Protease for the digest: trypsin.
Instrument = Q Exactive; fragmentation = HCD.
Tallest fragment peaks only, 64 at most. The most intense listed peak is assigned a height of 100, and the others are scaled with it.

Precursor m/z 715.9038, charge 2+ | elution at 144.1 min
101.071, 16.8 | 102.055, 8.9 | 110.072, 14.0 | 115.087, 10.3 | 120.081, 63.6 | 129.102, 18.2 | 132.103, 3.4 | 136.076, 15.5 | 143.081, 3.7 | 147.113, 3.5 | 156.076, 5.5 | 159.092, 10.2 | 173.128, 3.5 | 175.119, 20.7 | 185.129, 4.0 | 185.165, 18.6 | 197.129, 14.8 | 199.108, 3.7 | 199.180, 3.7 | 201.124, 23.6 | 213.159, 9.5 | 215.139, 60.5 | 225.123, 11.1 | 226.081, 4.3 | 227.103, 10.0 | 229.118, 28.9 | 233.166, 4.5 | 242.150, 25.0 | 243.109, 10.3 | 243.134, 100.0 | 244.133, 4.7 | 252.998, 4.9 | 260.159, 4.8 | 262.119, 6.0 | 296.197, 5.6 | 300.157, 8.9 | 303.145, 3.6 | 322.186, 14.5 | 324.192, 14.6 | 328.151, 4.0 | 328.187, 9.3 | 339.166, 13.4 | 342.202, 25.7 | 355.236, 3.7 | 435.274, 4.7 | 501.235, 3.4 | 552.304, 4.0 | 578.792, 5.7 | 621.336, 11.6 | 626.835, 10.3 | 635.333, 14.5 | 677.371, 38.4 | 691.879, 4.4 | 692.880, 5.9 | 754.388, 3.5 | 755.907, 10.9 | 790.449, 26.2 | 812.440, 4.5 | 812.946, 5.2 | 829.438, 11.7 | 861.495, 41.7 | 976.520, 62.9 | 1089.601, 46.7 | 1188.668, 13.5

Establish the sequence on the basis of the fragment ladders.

Precursor record: m/z 715.9038 | charge 2+ | neutral mass 1429.793 Da.

y series read C-terminus first; origin at water plus a proton (19.018):
y1 175.119: +156.101 = R
y2 322.186: +147.067 = F
y3 435.274: +113.088 = L/I
y5 677.371: +242.097 = tentatively N + Q, order unknown
y6 790.449: +113.078 = L/I
y7 861.495: +71.046 = A
y8 976.520: +115.025 = D
y9 1089.601: +113.081 = L/I
y10 1188.668: +99.067 = V
Mass difference, last y ion to MH+: 242.13 = tentatively E + L/I, or K + N, order unknown

The b ladder begins at 1.007 (a proton) and is read from the N-terminus:
b2 243.134: +242.127 = tentatively E + L/I, or K + N, order unknown
b3 342.202: +99.068 = V

These singly charged ions give only part of the sequence: [242.127]VLDAL[242.097]LFR. Mass does not tell L from I, so L stands for either.

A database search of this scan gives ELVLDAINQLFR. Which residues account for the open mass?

EL weighs 242.127, for the gap of 242.127.
NQ weighs 242.102, for the gap of 242.097.
The whole peptide comes to 1429.793 Da, against 1429.793 measured.

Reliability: almost certain
Identified fragments: 175.119 -> y1+ +R | 322.186 -> y2+ +F | 435.274 -> y3+ +L | 677.371 -> y5+ +NQ | 790.449 -> y6+ +I | 861.495 -> y7+ +A | 976.520 -> y8+ +D | 1089.601 -> y9+ +L | 1188.668 -> y10+ +V | 243.134 -> b2+ +EL | 342.202 -> b3+ +V | 225.123 -> b2-H2O+ | 324.192 -> b3-H2O+ | 552.304 -> b5-H2O+ | 102.055 -> a1+ | 215.139 -> a2+ | 185.129 -> int AI | 185.165 -> int LV-CO | 201.124 -> int LD-CO | 213.159 -> int LV | 229.118 -> int LD | 242.150 -> int QL | 243.109 -> int NQ | 300.157 -> int LDA | 328.187 -> int VLD | 101.071 -> Q immonium | 120.081 -> F immonium